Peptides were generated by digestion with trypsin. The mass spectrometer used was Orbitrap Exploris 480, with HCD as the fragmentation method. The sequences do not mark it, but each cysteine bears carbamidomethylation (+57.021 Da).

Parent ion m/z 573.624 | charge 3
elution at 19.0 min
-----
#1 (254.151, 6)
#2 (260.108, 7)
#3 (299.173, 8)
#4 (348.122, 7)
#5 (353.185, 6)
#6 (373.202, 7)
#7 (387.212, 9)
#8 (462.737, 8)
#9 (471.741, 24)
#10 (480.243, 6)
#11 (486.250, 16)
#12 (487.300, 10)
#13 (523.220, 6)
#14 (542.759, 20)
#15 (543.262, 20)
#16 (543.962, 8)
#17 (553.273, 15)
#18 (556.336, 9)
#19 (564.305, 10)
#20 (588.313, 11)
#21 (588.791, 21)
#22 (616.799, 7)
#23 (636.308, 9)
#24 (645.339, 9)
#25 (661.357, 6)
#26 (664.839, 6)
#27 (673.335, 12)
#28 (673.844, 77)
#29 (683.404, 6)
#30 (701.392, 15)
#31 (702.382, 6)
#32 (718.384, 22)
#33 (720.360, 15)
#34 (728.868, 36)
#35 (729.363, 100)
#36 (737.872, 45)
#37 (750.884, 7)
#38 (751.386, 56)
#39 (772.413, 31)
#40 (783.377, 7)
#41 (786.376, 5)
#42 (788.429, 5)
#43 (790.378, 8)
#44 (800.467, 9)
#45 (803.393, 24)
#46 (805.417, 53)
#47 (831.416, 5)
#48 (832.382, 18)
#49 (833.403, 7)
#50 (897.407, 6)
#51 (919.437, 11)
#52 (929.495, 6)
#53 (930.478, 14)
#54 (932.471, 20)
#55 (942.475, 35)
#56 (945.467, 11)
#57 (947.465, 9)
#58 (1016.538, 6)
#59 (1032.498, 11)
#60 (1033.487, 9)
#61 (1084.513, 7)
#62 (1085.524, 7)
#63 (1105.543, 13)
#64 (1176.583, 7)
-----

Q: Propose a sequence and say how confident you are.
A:
1. LMQGLAYHSGSSGALAR - 0.99

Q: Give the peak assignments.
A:
MQ internal 260.11
QGL internal 299.17
y10-H2O++ 462.74
y10++ 471.74
y5 487.30
y11++ 553.27
y12++ 588.79
y13++ 645.34
y7 661.36
y14-H2O++ 664.84
y14++ 673.84
y8 718.38
y15-H2O++ 728.87
y15-NH3++ 729.36
y15++ 737.87
y16++ 803.39
y9 805.42
y10 942.48
y11 1105.54
y12 1176.58

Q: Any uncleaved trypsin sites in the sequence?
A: Zero missed sites.

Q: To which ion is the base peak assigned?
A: Assignment for m/z 729.363: y15-NH3++, i.e. the last 15 residues (QGLAYHSGSSGALAR), charge 2+ after loss of ammonia.

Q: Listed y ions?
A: y5, y7, y8, y9, y10, y11, y12, y13, y14, y15 and y16.